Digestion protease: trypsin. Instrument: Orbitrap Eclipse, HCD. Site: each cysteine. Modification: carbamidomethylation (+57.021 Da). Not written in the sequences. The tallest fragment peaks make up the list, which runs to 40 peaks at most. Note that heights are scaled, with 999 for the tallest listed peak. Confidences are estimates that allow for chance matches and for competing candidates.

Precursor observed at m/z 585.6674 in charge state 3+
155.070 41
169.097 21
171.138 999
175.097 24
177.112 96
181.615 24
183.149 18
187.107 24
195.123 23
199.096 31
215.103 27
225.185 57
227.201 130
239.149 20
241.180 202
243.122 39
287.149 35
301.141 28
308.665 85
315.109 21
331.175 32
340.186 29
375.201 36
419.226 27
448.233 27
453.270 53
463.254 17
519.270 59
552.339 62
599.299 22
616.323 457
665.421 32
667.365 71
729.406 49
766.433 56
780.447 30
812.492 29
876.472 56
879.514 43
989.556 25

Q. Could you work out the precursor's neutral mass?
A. 1753.980 Da = 3 × (m/z − 1.00728).

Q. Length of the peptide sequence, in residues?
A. It contains 15 residues.

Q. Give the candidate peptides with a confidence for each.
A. {"VDPLELVLFLPALCR": "high"}

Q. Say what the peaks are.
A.
mz,ion
448.233,y(3) +LCR
519.270,y(4) +A
616.323,y(5) +P
308.665,y(5)(2+)
729.406,y(6) +L
876.472,y(7) +F
989.556,y(8) +L
215.103,b(2) +VD
667.365,b(6)
766.433,b(7) +V
879.514,b(8) +L
599.299,y(5)-NH3
187.107,a(2)
340.186,internal-PLE
453.270,internal-PLEL
552.339,internal-PLELV
665.421,internal-PLELVL

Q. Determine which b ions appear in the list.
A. b2, b6, b7 and b8.

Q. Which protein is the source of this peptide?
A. Large ribosomal subunit protein eL8 (RpL7A, P46223), residues 166 to 180.

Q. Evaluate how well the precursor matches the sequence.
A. Error in ppm: +0.2 (calculated m/z 585.6673).